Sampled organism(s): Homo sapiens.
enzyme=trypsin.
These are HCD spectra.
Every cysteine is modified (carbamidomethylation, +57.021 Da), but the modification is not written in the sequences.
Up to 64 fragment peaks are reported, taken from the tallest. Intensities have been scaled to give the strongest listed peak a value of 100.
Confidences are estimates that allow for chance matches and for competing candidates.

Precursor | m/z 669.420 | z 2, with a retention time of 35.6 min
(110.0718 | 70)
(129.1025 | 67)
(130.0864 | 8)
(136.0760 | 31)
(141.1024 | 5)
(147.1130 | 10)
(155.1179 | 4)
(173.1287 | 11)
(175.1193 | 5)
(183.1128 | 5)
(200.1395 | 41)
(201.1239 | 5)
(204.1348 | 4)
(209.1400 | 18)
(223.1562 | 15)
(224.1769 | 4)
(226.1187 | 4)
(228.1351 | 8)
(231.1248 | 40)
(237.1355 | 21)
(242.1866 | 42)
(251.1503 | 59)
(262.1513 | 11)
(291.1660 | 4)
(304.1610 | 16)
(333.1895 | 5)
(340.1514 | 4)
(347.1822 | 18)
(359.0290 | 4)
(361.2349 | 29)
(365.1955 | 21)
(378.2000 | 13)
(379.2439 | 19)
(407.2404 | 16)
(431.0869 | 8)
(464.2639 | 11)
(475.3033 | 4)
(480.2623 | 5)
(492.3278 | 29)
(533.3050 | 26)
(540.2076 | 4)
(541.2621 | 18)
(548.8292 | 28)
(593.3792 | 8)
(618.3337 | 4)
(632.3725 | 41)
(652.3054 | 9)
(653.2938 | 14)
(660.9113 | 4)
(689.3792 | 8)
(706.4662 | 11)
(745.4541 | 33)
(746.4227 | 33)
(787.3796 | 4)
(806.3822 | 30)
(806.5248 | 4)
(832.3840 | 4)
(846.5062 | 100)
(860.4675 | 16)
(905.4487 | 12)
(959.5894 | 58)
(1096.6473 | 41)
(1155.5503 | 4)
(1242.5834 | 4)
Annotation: 110.0718 [H immonium] | 173.1287 [SL-CO internal] | 175.1193 [y1] | 183.1128 [SL-H2O internal] | 201.1239 [SL internal] | 223.1562 [HL-CO internal] | 224.1769 [b2-H2O] | 242.1866 [b2] | 251.1503 [HL internal] | 262.1513 [y2] | 333.1895 [y3] | 361.2349 [b3-H2O] | 379.2439 [b3] | 475.3033 [b4-NH3] | 492.3278 [b4] | 533.3050 [y5] | 548.8292 [y10(2+)] | 593.3792 [b5] | 632.3725 [y6] | 706.4662 [b6] | 745.4541 [y7] | 846.5062 [y8] | 959.5894 [y9] | 1096.6473 [y10]
ID: LKHLTIVSLASR
Est. probability: 0.90
Monoisotopic mass: 1336.8191 Da
Explained intensity: 54%
Protein match: COP9 signalosome complex subunit 7b (COPS7B, Q9H9Q2)
Protein positions: 96-107
Order not fixed by the main ion series: L1-K2, S8-L9